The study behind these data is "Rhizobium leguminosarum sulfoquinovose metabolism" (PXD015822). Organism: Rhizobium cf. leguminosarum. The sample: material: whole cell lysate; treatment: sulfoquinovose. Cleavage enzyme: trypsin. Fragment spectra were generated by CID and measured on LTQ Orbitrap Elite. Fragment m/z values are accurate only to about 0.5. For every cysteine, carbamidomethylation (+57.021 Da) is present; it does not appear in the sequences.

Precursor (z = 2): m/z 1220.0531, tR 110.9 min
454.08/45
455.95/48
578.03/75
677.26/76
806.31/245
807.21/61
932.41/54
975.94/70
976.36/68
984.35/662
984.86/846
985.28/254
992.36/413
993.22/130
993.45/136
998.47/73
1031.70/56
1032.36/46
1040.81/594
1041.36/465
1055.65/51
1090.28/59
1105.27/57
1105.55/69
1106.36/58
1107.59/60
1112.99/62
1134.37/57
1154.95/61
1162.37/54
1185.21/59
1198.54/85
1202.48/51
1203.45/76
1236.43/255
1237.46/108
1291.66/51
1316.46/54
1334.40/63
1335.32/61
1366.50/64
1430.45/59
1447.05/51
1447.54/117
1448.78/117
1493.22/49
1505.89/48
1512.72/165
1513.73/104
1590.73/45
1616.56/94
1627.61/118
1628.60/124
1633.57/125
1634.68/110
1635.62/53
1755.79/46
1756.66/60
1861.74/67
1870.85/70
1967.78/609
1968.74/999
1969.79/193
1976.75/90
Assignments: {"578.03": "y6", "677.26": "y7 +V", "806.31": "y8 +E", "992.36": "y9 +W", "1105.55": "y10 +L", "1236.43": "y11 +M", "1512.72": "y13 +FE", "1627.61": "y14 +D", "1755.79": "y15 +Q", "1870.85": "y16 +D", "1967.78": "y17 +P", "984.86": "y17^2", "1040.81": "y18^2 +L", "1162.37": "y21^2 +GSV", "1203.45": "b11", "1334.40": "b12 +M", "1447.54": "b13 +L", "1633.57": "b14 +W", "1861.74": "b16 +EV", "1976.75": "b17 +D", "454.08": "b5-18", "1316.46": "b12-18", "1430.45": "b13-17", "1616.56": "b14-17", "807.21": "y8 isotope", "993.22": "y9 isotope", "1106.36": "y10 isotope", "1237.46": "y11 isotope", "1335.32": "b12 isotope", "1513.73": "y13 isotope", "1628.60": "y14 isotope", "1634.68": "b14 isotope", "1756.66": "y15 isotope"}
Possible identities:
  DGSVLPDQDFEMLWEVDSASAK: tentative
  DGSVLPDQDFEMIWEVDSASAK: tentative
Neutral mass: 2438.092 Da